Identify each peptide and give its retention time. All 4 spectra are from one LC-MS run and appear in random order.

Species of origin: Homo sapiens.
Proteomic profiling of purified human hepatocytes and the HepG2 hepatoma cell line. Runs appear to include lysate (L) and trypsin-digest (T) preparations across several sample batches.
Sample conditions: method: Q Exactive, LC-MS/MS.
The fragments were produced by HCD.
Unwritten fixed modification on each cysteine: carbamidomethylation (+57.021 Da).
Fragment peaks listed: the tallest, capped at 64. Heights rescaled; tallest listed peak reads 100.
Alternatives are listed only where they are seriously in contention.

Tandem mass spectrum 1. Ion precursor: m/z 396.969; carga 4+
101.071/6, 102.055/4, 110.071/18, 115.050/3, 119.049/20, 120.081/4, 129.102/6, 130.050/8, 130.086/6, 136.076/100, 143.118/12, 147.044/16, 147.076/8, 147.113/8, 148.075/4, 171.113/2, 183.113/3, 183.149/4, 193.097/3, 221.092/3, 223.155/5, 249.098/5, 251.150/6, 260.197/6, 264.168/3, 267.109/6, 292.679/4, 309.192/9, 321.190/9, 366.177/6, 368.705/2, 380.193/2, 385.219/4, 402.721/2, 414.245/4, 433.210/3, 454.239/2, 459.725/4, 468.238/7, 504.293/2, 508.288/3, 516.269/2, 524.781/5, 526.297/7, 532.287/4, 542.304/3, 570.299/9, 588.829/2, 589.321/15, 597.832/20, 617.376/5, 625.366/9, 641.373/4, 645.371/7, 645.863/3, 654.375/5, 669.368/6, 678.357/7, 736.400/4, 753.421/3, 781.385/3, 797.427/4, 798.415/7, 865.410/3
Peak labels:
mz,ion
147.113,y1+
260.197,y2+
526.297,y4+
625.366,y5+
753.421,y6+
597.832,y10++
654.375,y11++
221.092,b2+
129.102,y1-H2O+
130.086,y1-NH3+
508.288,y4-H2O+
736.400,y6-NH3+
368.705,y6-NH3++
588.829,y10-H2O++
589.321,y10-NH3++
645.371,y11-H2O++
645.863,y11-NH3++
193.097,a2+
115.050,int. GG
143.118,int. GL-CO
171.113,int. GL
223.155,int. HI-CO
249.098,int. EH-H2O
251.150,int. HI
267.109,int. EH
366.177,int. VEH
380.193,int. EHI
385.219,int. REV
101.071,imm. Q
102.055,imm. E
110.071,imm. H
136.076,imm. Y
Assignment: YGGLGREVQVEHIK (firm)
Elution time: 38.3 minutes

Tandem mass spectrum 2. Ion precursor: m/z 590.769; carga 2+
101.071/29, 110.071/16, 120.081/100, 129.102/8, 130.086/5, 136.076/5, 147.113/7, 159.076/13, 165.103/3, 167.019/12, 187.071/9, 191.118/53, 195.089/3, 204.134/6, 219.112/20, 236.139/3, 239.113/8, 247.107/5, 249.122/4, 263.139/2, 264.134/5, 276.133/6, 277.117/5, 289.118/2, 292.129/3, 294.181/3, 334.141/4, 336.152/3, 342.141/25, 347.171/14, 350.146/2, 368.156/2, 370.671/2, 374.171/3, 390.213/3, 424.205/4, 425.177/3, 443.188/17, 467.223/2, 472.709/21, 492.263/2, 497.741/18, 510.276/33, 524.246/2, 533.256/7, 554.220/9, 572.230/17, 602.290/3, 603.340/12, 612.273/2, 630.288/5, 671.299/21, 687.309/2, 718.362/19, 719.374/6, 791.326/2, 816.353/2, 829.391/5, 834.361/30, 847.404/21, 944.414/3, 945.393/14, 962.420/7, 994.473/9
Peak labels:
mz,ion
342.141,y3+
443.188,y4+
572.230,y5+
671.299,y6+
336.152,y6++
834.361,y7+
962.420,y8+
219.112,b2+
347.171,b3+
187.071,y2-H2O+
425.177,y4-H2O+
554.220,y5-H2O+
816.353,y7-H2O+
944.414,y8-H2O+
945.393,y8-NH3+
472.709,y8-H2O++
191.118,a2+
195.089,int. HG
239.113,int. TH
263.139,int. YV
264.134,int. QY-CO
276.133,int. FQ
292.129,int. QY
350.146,int. ETH-H2O
368.156,int. ETH
467.223,int. VETH
101.071,imm. Q
110.071,imm. H
120.081,imm. F
136.076,imm. Y
Assignment: AFQYVETHGE (firm)
Elution time: 33.1 minutes

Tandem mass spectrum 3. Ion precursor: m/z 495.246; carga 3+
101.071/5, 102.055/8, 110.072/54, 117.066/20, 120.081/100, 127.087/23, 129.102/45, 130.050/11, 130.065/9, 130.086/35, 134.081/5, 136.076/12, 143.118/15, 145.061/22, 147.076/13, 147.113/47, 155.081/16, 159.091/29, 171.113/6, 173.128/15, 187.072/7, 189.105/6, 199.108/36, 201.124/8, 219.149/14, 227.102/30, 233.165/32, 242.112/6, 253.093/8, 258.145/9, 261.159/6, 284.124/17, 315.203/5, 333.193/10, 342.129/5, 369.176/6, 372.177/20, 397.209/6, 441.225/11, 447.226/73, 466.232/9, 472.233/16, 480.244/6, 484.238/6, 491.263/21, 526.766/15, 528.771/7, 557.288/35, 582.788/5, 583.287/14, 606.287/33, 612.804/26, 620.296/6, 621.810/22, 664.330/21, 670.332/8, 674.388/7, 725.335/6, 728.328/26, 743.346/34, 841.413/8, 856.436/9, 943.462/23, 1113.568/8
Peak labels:
mz,ion
147.113,y1+
333.193,y2+
491.263,y4+
606.287,y5+
743.346,y6+
372.177,y6++
856.436,y7+
943.462,y8+
472.233,y8++
528.771,y9++
1113.568,y10+
557.288,y10++
621.810,y11++
670.332,y12++
447.226,y12+++
466.232,y13+++
145.061,b2+
242.112,b3+
129.102,y1-H2O+
130.086,y1-NH3+
725.335,y6-H2O+
612.804,y11-H2O++
117.066,a2+
127.087,int. GP-CO
143.118,int. GL-CO
155.081,int. GP
171.113,int. GL
173.128,int. LS-CO
187.072,int. EG
199.108,int. PE-CO
201.124,int. LS
227.102,int. PE
253.093,int. HD
258.145,int. GLS
284.124,int. GPE
397.209,int. PEGL
484.238,int. PEGLS
102.055,imm. E
110.072,imm. H
159.091,imm. W
Assignment: SGPEGLSIHDGTWK (firm)
Elution time: 56.0 minutes

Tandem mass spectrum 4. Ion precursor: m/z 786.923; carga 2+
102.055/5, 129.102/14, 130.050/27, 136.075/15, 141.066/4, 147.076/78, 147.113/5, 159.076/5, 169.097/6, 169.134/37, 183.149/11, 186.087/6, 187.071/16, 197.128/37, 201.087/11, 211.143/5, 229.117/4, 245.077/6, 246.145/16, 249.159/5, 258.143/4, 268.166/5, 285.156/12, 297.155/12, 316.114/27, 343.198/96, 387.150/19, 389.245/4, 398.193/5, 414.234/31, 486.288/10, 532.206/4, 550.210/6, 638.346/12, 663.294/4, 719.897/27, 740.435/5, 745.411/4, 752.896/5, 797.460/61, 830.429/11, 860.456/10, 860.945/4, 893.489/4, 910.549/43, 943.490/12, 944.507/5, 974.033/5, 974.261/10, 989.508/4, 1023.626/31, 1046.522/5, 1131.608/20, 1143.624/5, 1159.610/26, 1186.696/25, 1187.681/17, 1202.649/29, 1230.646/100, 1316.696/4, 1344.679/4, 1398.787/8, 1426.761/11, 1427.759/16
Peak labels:
mz,ion
147.076,y1+
246.145,y2+
343.198,y3+
414.234,y4+
740.435,y7+
797.460,y8+
910.549,y9+
1023.626,y10+
1186.696,y11+
187.071,b2+
316.114,b3+
387.150,b4+
550.210,b5+
663.294,b6+
989.508,b9+
1046.522,b10+
1159.610,b11+
1230.646,b12+
1426.761,b14+
130.050,y1-NH3+
229.117,y2-NH3+
532.206,b5-H2O+
159.076,a2+
1131.608,a11+
1202.649,a12+
169.097,int. AP
169.134,int. PV-CO
197.128,int. PV
201.087,int. EA
245.077,int. DE
268.166,int. APV
102.055,imm. E
136.075,imm. Y
1427.759,b14+ iso1
Assignment: ADEAYLIGRGLAPVQ (firm)
Elution time: 127.6 minutes